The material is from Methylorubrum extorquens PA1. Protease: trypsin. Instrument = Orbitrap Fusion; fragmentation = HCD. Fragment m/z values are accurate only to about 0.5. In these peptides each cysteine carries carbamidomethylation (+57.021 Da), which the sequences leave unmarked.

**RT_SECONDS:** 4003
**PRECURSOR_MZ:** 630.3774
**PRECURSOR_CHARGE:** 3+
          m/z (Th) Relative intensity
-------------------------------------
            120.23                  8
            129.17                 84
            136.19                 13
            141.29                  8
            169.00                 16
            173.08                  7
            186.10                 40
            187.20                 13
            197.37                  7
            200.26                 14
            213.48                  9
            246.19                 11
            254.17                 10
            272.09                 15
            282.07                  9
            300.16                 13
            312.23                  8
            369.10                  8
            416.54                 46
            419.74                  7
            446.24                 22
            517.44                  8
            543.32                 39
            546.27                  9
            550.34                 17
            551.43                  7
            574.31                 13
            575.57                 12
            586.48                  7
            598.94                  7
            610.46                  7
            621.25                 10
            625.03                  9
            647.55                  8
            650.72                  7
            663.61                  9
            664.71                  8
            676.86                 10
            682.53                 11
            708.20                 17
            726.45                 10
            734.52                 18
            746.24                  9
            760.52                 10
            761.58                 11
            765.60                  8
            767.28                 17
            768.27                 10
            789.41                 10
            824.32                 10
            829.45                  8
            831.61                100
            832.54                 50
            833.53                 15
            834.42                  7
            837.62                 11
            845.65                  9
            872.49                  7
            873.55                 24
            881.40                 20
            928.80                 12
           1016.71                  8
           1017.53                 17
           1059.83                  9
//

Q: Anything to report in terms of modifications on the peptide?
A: No, there is none to report.

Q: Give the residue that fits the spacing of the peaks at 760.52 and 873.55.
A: Observed 113.03, residue mass 113.08, matched to leucine or isoleucine (L/I).

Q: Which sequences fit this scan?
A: KAQFVWLGKPAIYLVR [99%]

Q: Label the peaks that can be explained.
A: {"120.23": "imm(F)", "136.19": "imm(Y)", "200.26": "b2", "300.16": "a3", "416.54": "y7(2+)", "550.34": "y4", "551.43": "y4 13C", "574.31": "b5", "663.61": "y5", "708.20": "y12(2+)", "734.52": "y6", "760.52": "b6", "831.61": "y7", "832.54": "y7 13C", "845.65": "y14(2+)", "873.55": "b7", "881.40": "y15(2+)", "1016.71": "y9"}